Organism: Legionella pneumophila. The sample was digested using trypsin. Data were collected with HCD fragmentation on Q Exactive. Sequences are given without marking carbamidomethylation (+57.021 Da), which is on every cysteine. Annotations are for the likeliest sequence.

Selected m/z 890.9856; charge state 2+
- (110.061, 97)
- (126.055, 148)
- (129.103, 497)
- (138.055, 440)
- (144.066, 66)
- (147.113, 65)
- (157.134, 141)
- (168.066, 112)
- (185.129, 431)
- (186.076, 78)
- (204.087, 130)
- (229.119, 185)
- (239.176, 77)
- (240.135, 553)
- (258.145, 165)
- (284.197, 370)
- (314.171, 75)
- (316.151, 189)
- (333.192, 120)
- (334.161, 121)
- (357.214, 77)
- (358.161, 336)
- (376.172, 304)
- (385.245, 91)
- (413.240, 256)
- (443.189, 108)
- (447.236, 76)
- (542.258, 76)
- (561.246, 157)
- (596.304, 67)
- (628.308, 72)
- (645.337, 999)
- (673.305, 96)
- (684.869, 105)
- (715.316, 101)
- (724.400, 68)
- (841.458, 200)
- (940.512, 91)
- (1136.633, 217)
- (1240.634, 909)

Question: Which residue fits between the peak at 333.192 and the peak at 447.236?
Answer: Taking the difference yields 114.044, in agreement with asparagine (N), residue mass 114.043.

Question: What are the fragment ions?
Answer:
147.113: y1
333.192: y2
447.236: y3
645.337: y5
841.458: y7
1240.634: y11
684.869: y12 2+
185.129: b2
284.197: b3
413.240: b4
940.512: b9
1136.633: b11
129.103: y1-H2O
628.308: y5-NH3
157.134: a2
385.245: a4
229.119: VE internal
240.135: EK-H2O internal
258.145: EK internal
357.214: VEK internal
596.304: PTSNPV internal

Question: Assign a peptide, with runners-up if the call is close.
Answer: ALVEKPTSNPVPTNWK
Posterior probability: 0.99

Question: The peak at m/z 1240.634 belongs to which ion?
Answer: The identity of the m/z 1240.634 peak is y11: the last 11 residues (PTSNPVPTNWK), charge 1+.

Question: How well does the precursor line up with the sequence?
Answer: Calculated m/z: 890.9832; error: +2.6 ppm.

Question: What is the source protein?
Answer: Type II secretion system core protein G (gspG, A0AAN5Q898), residues 72 to 87 (other genes whose proteins hold it: 1).